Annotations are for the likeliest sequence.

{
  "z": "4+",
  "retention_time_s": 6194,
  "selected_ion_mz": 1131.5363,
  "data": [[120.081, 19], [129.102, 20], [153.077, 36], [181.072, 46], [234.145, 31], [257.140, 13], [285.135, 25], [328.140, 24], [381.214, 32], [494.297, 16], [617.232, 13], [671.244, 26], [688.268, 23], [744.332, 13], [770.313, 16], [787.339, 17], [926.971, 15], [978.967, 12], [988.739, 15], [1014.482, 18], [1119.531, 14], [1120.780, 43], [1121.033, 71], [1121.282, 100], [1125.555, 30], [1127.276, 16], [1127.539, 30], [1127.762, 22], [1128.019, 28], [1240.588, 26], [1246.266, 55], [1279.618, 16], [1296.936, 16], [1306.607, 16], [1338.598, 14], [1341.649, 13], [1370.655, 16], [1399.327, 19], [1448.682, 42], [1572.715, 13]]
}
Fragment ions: 120.081 imm F; 129.102 y1-H2O; 153.077 a1; 181.072 b1; 234.145 y2; 328.140 b2; 381.214 y3; 494.297 y4; 617.232 b5; 688.268 b6; 787.339 b7; 978.967 b16 2+; 1125.555 y10; 1127.276 p-NH3 4+; 1127.539 y20 2+; 1240.588 y11; 1246.266 y32 3+; 1399.327 y37 3+
Call: [Carbamyl]-HFSSDAVPHPRFYC[Carbamidomethyl]VLSPEASEDDLNRLDSVAC[Carbamidomethyl]DVLFSK
ID confidence: 35%
Runners-up: other (65%)
Precursor neutral mass: 4522.116 Da

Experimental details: Protein cleavage by trypsin. Mass spectrometer Orbitrap Exploris 480, fragmentation HCD.